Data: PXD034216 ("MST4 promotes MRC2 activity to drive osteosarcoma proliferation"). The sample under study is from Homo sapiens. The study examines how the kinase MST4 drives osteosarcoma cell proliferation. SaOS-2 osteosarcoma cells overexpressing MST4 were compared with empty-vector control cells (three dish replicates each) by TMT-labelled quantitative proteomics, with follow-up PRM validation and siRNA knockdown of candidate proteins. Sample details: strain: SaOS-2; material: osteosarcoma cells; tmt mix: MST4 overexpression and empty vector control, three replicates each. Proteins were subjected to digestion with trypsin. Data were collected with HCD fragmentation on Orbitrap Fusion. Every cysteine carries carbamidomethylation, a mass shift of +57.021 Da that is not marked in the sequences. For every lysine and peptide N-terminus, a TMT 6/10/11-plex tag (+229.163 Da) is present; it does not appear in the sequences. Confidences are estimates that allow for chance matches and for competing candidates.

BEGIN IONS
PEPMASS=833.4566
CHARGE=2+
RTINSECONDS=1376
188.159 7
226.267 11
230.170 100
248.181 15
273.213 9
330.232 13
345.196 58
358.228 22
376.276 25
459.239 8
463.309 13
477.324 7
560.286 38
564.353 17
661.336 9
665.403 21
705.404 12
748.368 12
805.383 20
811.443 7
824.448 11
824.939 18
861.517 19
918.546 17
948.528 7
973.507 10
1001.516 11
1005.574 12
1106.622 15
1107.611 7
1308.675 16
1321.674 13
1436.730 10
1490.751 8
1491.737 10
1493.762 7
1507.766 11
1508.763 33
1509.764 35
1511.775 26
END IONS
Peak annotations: [(376.276, "y1"), (463.309, "y2"), (564.353, "y3"), (665.403, "y4"), (861.517, "y6"), (918.546, "y7"), (1005.574, "y8"), (1106.622, "y9"), (1308.675, "y11"), (358.228, "b1"), (560.286, "b3"), (661.336, "b4"), (748.368, "b5"), (805.383, "b6"), (1001.516, "b8"), (330.232, "a1"), (973.507, "a8"), (824.448, "parent-H2O++"), (824.939, "parent-NH3++"), (230.170, "tag ion")]
Leading candidate: QSDTSGPVTTSK
Confidence: very strong, 99%
Mods: only the fixed ones
Mass error: -0.0 ppm
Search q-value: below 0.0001
Residues whose order the peaks leave open: S2-D3, P7-V8